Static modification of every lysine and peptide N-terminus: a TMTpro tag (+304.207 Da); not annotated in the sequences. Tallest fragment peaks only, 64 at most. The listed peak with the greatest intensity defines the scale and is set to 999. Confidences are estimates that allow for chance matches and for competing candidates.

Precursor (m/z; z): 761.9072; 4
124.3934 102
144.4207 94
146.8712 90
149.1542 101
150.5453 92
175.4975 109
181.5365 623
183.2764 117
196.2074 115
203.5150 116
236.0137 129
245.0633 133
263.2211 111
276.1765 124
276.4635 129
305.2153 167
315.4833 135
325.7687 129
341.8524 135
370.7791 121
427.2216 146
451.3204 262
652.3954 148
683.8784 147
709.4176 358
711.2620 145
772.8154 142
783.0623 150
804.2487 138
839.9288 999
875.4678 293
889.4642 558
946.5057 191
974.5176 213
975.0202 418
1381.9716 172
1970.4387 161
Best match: GFSEEQLRQGQNVIGLQM[+15.9949]GSNK (good, 90%)
Formula: C117[13C]14H216N34[15N]4O42S
Monoisotopic mass: 3043.6006 Da
Share of listed intensity explained: 42%
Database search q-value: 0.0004
Protein: Transgelin-3 (Tagln3, Q9R1Q8)
Position in protein: 161-182
Taxon: Mus musculus
Neutral mass: 3043.600 Da
What each peak is: 305.2153 (whole tag), 451.3204 (y1), 652.3954 (y3), 709.4176 (y4), 839.9288 (b12++), 889.4642 (b13++), 974.5176 (b15++), 975.0202 (b15++ M+1)

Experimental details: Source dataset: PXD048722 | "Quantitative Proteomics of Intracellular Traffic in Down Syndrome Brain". Material from Mus musculus was analysed. Recorded for this sample: strain: Ts65Dn x B6C3F1 offspring; material: cerebral cortex synaptic fraction; extract: Triton-insoluble synaptic fraction. Enzyme: trypsin. The measurements were made on Orbitrap Fusion.